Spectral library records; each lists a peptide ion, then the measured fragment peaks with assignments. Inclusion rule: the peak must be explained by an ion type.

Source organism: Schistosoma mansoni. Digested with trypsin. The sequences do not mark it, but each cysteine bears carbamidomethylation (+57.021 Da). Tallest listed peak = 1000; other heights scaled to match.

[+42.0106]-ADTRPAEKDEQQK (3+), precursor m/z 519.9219
114.055[627][b1]  129.102[1000][y1-H2O]  130.086[240][y1-NH3]  147.113[196][y1]  189.087[37][int(DT-CO)]
217.082[68][int(DT)]  229.082[66][b2]  245.077[35][int(DE)]  257.125[35][int(QQ)]  257.161[137][y2-H2O]
258.143[128][y2-NH3]  258.157[55][int(TR)]  275.171[98][y2]  373.135[35][int(DEQ)]  373.184[130][int(DTR)]
385.220[82][y3-H2O]  386.202[135][y3-NH3]  403.230[38][y3]  426.245[90][int(TRPA)]  486.230[336][b4]
514.263[83][y4-H2O]  532.273[194][y4]  626.326[43][a6]  629.289[32][y5-H2O]  630.274[112][y5-NH3]
647.299[581][y5]  654.320[224][b6]  755.369[195][a7]  765.350[41][b7-H2O]  775.396[108][y6]
783.362[482][b7]  911.459[50][b8]  1055.507[84][y9-NH3]  1072.525[90][y9]
Confidence in the match: very strong

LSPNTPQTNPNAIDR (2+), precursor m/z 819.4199
157.133[50][int(AI-CO)]  173.128[45][a2]  175.119[225][y1]  185.128[45][int(AI)]  201.123[62][b2]
212.103[236][int(PN)]  216.098[48][int(NT)]  290.145[25][y2]  295.140[57][int(PNT-H2O)]  300.156[23][int(AID)]
313.150[145][int(PNT)]  685.362[249][y6]  799.405[92][y7]  900.450[203][y8]  1028.501[69][y9]
1107.553[62][y10-H2O]  1108.541[29][y10-NH3]  1125.564[1000][y10]  1208.601[77][y11-H2O]  1226.611[61][y11]
1340.646[39][y12]
Confidence in the match: strong

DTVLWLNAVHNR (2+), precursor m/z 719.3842
110.072[129][imm(H)]  159.092[169][imm(W)]  175.119[193][y1]  199.072[92][b2-H2O]  201.123[33][int(TV)]
217.082[175][b2]  289.162[49][y2]  298.141[656][b3-H2O]  300.170[87][int(LW)]  316.152[268][b3]
426.221[150][y3]  429.235[109][b4]  596.327[144][y5]  710.368[448][y6]  823.454[852][y7]
1009.535[1000][y8]  1122.620[398][y9]
Confidence in the match: very strong

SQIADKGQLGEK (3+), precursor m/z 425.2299
88.040[36][imm(D)]  102.055[50][imm(E)]  129.102[877][y1-H2O]  130.086[244][y1-NH3]  147.113[294][y1]
157.134[206][int(IA-CO)]  159.077[45][int(AD-CO)]  185.128[106][int(IA)]  186.087[58][int(GQ)]  187.071[89][int(AD)]
188.103[47][a2]  198.088[41][b2-H2O]  199.071[150][b2-NH3]  216.098[780][b2]  242.150[77][int(QI)]
244.129[101][int(DK)]  258.145[83][y2-H2O]  276.155[49][y2]  299.171[35][int(GQL)]  300.156[45][int(IAD)]
315.167[52][y3-H2O]  333.177[246][y3]  446.260[290][y4]  557.295[65][y5-NH3]  574.320[39][y5]
613.330[202][y6-H2O]  631.341[1000][y6]  759.436[458][y7]  874.463[574][y8]  927.481[60][y9-H2O]
945.500[668][y9]  1058.585[148][y10]  1168.639[40][y11-H2O]  1169.615[67][y11-NH3]
Confidence in the match: very strong

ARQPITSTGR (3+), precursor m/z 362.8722
84.045[42][imm(Q-NH3)]  86.097[168][imm(L/I)]  112.087[39][imm(R-NH3)]  158.093[72][y1-NH3]  161.092[28][int(TS-CO)]
175.119[181][y1]  189.087[49][int(TS)]  211.119[76][b2-NH3]  215.114[49][y2-NH3]  228.146[142][b2]
232.141[58][y2]  316.162[40][y3-NH3]  328.210[75][a3]  333.188[87][y3]  356.204[1000][b3]
403.195[19][y4-NH3]  420.220[307][y4]  453.257[83][b4]  503.258[41][y5-H2O]  521.268[795][y5]
538.346[101][a5]  566.340[74][b5]
Confidence in the match: very strong